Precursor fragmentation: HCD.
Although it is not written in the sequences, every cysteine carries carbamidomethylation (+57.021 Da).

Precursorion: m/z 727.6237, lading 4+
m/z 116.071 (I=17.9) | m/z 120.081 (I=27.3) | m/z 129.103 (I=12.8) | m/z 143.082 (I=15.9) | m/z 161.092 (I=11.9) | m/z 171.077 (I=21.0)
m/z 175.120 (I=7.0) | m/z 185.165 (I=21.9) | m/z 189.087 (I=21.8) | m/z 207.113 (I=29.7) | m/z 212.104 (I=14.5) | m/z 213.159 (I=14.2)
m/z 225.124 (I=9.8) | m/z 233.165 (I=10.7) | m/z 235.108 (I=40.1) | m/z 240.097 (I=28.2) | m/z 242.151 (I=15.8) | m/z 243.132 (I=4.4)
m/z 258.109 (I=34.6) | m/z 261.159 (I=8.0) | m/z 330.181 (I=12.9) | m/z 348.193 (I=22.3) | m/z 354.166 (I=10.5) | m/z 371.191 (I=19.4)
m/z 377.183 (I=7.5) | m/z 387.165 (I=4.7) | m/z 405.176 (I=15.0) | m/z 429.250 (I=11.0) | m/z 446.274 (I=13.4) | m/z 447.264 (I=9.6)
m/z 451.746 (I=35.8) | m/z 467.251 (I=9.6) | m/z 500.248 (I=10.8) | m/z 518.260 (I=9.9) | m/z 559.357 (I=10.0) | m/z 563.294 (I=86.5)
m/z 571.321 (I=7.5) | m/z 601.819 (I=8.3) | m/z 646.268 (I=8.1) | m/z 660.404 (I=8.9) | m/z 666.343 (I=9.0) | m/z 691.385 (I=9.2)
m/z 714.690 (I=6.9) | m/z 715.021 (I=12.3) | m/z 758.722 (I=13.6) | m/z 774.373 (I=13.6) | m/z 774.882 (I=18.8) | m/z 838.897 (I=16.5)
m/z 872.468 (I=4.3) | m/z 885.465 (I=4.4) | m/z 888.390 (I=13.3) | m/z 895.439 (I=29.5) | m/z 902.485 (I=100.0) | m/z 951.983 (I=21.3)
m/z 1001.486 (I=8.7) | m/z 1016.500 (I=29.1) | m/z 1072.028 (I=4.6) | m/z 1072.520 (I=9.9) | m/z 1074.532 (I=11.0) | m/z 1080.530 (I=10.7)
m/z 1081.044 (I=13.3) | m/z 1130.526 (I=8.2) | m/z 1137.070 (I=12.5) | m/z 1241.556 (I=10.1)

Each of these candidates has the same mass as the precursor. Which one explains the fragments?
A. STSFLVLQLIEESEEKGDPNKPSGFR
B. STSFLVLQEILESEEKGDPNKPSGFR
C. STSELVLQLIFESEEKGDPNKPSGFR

STSFLVLQEILESEEKGDPNKPSGFR, choice B. The matched b and y ions number 14 for A, 16 for B and 11 for C.

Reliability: 99%
Fragment ions:
175.120,y1
563.294,y5
691.385,y6
902.485,y8
451.746,y8++
1074.532,y10
601.819,y11++
666.343,y12++
774.373,y14++
838.897,y15++
895.439,y16++
951.983,y17++
1016.500,y18++
1080.530,y19++
1137.070,y20++
189.087,b2
885.465,y8-NH3
500.248,y9-H2O++
1072.028,y19-NH3++
171.077,b2-H2O
258.109,b3-H2O
405.176,b4-H2O
518.260,b5-H2O
161.092,a2
185.165,int LV-CO
207.113,int SF-CO
212.104,int PN
213.159,int LV
225.124,int EI-H2O
233.165,int FL-CO
235.108,int SF
242.151,int LQ
243.132,int EI
261.159,int FL
330.181,int SFL-H2O
348.193,int SFL
371.191,int LQE
120.081,imm. F
774.882,y14++ iso1